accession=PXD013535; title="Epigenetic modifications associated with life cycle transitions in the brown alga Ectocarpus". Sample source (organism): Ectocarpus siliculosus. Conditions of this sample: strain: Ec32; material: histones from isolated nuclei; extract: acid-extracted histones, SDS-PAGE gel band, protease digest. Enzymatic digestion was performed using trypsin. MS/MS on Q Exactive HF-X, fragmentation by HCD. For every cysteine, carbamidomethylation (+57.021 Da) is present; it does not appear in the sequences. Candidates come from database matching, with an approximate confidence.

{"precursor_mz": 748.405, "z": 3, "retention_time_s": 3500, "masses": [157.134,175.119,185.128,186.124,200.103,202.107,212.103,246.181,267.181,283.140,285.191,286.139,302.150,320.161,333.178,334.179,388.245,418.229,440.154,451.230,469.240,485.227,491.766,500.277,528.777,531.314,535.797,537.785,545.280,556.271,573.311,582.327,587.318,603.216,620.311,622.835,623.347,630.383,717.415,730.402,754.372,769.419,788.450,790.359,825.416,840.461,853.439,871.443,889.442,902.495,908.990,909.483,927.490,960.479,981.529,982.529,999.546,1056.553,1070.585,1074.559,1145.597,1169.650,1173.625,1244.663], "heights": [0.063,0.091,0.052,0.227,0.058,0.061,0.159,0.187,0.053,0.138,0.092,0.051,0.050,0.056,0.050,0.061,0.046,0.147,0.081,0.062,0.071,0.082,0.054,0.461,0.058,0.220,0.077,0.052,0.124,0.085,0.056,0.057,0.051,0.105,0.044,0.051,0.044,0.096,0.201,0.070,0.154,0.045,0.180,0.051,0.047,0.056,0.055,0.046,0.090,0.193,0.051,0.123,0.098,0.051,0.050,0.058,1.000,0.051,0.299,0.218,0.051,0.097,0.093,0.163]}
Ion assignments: 186.124 is b2+, 200.103 is internal-AQ, 212.103 is internal-PN, 246.181 is y2+, 267.181 is b3-H2O+, 283.140 is internal-APN, 285.191 is b3+, 286.139 is internal-PST, 418.229 is y4+, 469.240 is internal-PNASV, 491.766 is y10-NH3++, 500.277 is y10++, 528.777 is b11-H2O++, 531.314 is y5+, 535.797 is y11++, 537.785 is b11++, 556.271 is internal-PSTAQA, 582.327 is internal-PNASVI, 587.318 is b12++, 622.835 is b13++, 623.347 is b7-H2O+, 630.383 is y6+, 717.415 is y7+, 769.419 is b8+, 788.450 is y8+, 840.461 is b9+, 902.495 is y9+, 909.483 is b10-H2O+, 927.490 is b10+, 981.529 is y10-H2O+, 982.529 is y10-NH3+, 999.546 is y10+, 1056.553 is b11-H2O+, 1070.585 is y11+, 1074.559 is b11+, 1169.650 is y12+, 1173.625 is b12+, 1244.663 is b13+
Match: GKVPSTAQASFVAPNASVIGDVK
Certainty: 0.99
Other possibilities: none close
Mods: none | Formula: C99H163N27O32 | Calculated monoisotopic mass: 2242.1957 Da | Share of listed intensity explained: 76% | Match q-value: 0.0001 | Source protein: Gamma carbonic anhydrase (Esi_0011_0163, D8LCQ8) | Protein positions: 47-69 | Species: Ectocarpus siliculosus | Neutral mass: 2242.193 Da | Residues the ladder does not order: G1-K2, P4-Q8, G20-D21, V22-K23